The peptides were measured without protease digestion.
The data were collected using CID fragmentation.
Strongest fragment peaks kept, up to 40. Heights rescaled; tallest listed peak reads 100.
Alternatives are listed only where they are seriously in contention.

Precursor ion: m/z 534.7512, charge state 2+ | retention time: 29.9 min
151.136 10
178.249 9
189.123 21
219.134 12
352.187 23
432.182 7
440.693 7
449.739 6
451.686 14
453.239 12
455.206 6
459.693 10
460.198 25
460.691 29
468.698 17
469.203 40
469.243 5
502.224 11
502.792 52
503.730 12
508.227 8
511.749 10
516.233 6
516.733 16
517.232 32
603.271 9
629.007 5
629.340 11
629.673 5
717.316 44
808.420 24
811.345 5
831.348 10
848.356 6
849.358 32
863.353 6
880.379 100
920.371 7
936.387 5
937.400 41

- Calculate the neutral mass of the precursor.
  The calculation (m/z − 1.00728) × 2 returns 1067.488 Da.

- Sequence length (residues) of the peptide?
  It contains 9 residues.

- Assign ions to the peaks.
  189.123 (y2); 352.187 (y3); 811.345 (y7); 502.224 (b4); 603.271 (b5); 717.316 (b6); 880.379 (b7); 440.693 (b7^2); 937.400 (b8); 469.203 (b8^2); 863.353 (b7-NH3); 432.182 (b7-NH3^2); 920.371 (b8-NH3); 460.198 (b8-H2O^2); 460.691 (b8-NH3^2)

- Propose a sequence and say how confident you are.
  TRDETNYGI
Match confidence: 0.99
Alternatives: none

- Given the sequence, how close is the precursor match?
  Calculated m/z: 534.7515; error: -0.5 ppm.

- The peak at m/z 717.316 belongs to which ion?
  The signal at m/z 717.316 is annotated b6: the first 6 residues (TRDETN), charge 1+.